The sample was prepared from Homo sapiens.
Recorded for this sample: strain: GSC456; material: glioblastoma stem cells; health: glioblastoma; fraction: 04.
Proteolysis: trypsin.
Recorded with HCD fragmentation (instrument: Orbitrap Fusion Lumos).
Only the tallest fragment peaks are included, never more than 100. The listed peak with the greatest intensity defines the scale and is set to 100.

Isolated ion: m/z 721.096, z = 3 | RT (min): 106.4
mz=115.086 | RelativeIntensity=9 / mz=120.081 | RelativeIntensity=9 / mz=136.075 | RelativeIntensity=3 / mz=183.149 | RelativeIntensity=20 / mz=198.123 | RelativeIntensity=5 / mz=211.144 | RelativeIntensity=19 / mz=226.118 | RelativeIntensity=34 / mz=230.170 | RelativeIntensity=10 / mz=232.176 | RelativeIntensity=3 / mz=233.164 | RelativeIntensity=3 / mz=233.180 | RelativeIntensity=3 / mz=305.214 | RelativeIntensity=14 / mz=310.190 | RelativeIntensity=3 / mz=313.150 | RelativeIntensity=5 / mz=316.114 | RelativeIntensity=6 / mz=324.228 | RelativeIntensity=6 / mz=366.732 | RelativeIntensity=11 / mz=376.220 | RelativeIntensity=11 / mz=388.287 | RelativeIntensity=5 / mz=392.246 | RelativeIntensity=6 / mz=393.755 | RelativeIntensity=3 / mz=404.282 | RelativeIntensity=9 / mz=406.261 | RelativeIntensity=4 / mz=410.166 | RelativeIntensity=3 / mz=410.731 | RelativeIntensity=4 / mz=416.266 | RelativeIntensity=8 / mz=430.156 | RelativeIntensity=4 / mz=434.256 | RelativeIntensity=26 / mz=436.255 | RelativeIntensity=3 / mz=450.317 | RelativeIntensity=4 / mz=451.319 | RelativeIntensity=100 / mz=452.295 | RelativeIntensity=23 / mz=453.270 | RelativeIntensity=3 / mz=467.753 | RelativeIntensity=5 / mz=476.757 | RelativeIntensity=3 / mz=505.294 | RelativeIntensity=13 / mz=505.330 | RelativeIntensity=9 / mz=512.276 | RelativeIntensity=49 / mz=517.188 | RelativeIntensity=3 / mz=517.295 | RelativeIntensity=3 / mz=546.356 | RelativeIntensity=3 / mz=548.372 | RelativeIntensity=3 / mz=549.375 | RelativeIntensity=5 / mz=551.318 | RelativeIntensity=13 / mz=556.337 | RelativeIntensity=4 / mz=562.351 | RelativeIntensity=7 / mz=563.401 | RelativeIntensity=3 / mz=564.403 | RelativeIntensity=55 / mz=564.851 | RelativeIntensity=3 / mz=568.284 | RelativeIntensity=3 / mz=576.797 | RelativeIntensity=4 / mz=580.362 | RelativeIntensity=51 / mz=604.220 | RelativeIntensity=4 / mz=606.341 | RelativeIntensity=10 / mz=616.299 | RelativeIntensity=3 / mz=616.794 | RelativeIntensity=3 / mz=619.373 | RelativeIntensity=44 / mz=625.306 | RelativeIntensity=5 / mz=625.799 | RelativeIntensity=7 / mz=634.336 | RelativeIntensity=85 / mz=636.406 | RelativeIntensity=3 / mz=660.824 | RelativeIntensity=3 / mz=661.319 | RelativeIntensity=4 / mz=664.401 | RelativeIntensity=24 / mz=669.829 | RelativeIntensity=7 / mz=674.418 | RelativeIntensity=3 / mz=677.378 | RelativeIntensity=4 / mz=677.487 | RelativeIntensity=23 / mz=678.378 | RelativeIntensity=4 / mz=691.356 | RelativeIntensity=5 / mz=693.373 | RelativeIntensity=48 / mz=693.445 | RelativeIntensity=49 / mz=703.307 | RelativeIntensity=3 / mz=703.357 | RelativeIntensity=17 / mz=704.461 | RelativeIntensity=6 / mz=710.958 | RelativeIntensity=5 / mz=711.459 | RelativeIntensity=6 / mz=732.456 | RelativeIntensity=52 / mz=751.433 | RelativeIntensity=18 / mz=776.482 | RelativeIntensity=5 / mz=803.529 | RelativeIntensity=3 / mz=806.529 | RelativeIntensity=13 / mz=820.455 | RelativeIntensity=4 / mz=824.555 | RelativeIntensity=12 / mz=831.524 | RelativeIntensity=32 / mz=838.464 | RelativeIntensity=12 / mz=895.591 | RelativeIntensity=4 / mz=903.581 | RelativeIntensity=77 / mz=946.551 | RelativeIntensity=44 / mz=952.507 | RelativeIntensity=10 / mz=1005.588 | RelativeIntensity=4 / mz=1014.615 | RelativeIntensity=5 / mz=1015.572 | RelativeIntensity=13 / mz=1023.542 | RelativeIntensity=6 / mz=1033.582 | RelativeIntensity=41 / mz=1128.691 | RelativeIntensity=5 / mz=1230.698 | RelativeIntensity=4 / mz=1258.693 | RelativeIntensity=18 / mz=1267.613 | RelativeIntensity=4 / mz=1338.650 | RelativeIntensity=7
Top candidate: [TMTpro]-SLNLVDSPQPLLEK[TMTpro] (99%)
Modifications: a TMTpro tag on the N-terminus and a TMTpro tag on K14 | Elemental formula: C85[13C]14H167N19[15N]4O29 | Calculated monoisotopic mass: 2160.2651 Da | Cleavages seen: 12 of 13 | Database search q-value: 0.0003 | Neutral mass: 2160.266 Da
Peak identities: 183.149 is internal PL-CO, 198.123 is internal PQ-CO, 211.144 is internal PL, 226.118 is internal PQ, 305.214 is cleaved tag, 313.150 is internal SPQ, 324.228 is internal PLL, 392.246 is b1, 436.255 is internal PQPL, 451.319 is y1, 452.295 is y5++, 453.270 is internal PLLE, 505.330 is b2, 556.337 is y7-NH3++, 562.351 is y2-H2O, 564.851 is y7++, 580.362 is y2, 619.373 is b3, 678.378 is internal PQPLLE, 693.445 is y3, 704.461 is a4, 732.456 is b4, 803.529 is a5, 806.529 is y4, 831.524 is b5, 903.581 is y5, 946.551 is b6, 1005.588 is a7, 1014.615 is y6-NH3, 1015.572 is b7-H2O, 1033.582 is b7, 1128.691 is y7, 1230.698 is a9, 1258.693 is b9